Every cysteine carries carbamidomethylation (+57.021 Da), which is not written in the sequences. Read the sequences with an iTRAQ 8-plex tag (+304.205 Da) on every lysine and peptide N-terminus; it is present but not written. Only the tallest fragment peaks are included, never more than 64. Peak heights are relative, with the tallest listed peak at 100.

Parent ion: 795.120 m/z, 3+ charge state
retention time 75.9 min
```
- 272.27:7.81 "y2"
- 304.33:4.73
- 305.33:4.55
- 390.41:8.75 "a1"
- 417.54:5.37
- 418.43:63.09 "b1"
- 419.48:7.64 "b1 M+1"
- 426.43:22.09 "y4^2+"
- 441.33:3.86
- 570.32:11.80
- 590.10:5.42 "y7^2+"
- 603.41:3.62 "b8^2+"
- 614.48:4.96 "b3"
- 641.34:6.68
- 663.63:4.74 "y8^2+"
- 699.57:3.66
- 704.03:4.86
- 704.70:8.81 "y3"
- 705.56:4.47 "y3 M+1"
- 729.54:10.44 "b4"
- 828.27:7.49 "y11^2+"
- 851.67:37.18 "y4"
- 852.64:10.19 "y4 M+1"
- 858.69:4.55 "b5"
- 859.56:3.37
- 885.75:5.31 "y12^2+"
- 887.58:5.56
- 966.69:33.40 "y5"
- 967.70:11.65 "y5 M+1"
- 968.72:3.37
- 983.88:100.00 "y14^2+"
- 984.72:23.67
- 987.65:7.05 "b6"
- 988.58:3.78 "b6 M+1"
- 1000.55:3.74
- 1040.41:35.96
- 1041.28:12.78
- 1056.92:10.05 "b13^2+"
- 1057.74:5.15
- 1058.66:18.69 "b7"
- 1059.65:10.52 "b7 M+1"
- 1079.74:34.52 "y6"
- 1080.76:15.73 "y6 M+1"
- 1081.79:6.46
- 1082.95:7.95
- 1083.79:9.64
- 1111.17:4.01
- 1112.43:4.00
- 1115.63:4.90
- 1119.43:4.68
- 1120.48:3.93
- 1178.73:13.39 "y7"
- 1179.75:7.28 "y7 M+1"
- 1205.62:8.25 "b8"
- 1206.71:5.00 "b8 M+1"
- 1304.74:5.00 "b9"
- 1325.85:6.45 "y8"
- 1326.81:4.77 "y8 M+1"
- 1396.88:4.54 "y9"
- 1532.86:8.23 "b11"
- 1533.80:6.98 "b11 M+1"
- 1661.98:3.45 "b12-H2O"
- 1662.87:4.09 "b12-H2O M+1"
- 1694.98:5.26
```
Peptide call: LPVDEEAFVIDFKPR
Confidence: 0.99
Also possible: none
Elemental formula: C97[13C]14H175N25[15N]2O30
Bond coverage: 12 of 14
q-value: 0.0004
Protein match: Peptidylglycine alpha-amidating monooxygenase (Pam, P14925)
Location: 86-100

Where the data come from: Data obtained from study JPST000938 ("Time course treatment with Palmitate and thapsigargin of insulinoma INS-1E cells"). This one is from Rattus rattus. Experimental condition: material: INS-1E insulinoma cells; strain: INS-1E. Digestion of the proteins employed trypsin. How were the spectra acquired? On LTQ Orbitrap Velos, using CID. MS2 resolution: low (0.5 m/z tolerance).